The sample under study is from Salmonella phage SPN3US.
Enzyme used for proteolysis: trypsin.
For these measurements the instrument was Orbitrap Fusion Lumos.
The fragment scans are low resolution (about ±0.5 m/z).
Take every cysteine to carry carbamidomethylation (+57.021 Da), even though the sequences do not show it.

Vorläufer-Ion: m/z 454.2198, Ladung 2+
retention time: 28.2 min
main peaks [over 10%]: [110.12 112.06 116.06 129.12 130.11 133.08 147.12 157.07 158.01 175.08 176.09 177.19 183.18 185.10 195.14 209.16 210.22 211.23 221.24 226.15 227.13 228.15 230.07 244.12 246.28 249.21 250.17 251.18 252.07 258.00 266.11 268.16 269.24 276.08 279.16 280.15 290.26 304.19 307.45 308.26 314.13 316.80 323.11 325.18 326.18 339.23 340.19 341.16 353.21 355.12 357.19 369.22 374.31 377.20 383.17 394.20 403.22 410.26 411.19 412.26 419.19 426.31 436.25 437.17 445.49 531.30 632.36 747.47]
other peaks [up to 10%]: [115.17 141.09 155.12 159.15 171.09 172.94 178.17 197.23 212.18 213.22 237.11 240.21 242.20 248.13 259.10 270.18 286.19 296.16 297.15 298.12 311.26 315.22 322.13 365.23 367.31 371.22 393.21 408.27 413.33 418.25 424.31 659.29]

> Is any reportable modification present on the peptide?
No, there is none to report.

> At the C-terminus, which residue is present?
Arginine [R].

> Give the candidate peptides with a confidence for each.
CDTKVER [99%]

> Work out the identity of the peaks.
175.08 y1+ | 403.22 y3+ | 445.49 precursor-H2O++ | 632.36 y5+ | 316.80 y5++ | 531.30 y4+ | 304.19 y2+ | 133.08 a1+ | 276.08 b2+ | 747.47 y6+ | 157.07 y1-H2O+ | 258.00 b2-H2O+ | 248.13 a2+ | 286.19 y2-H2O+

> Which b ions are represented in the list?
b2.

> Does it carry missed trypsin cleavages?
missed=1; after K4.